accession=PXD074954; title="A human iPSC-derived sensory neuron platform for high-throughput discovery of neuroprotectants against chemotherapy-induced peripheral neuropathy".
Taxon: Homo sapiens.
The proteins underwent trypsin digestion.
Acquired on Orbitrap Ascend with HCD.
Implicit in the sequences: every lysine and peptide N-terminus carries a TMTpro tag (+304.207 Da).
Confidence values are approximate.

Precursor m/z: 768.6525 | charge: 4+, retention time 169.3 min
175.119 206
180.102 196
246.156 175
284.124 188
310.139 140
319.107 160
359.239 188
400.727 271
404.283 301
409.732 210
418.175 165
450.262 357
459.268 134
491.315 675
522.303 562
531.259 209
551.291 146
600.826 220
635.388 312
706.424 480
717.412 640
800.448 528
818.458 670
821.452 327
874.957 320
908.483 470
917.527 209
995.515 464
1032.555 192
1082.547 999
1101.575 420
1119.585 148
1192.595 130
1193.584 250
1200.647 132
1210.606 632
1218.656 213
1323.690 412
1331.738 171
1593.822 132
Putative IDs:
  VSPETVDSVIM(ox)GNVLQSSSDAIYLAR - very high
Modifications: oxidation on M11; Elemental formula: C126[13C]7H220N32[15N]2O46S; Theoretical neutral mass: 3070.5817 Da; Intensity explained: 81%; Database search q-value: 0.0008; Neutral mass: 3070.581 Da; Residues the ladder does not order: P3-E4, G12-V14
Peak annotations:
y1	175.119
y2	246.156
y3	359.239
y4	522.303
y5	635.388
y6	706.424
y7	821.452
y8	908.483
y9	995.515
y10	1082.547
y11	1210.606
y12	1323.690
y15	1593.822
b1	404.283
b2	491.315
b4	717.412
b5	818.458
b6	917.527
b7	1032.555
b8	1119.585
b9	1218.656
b10	1331.738
y11-H2O	1192.595
y11-NH3	1193.584
b5-H2O	800.448
b8-H2O	1101.575
b9-H2O	1200.647
internal-M(ox)GN	319.107
internal-M(ox)GNV	418.175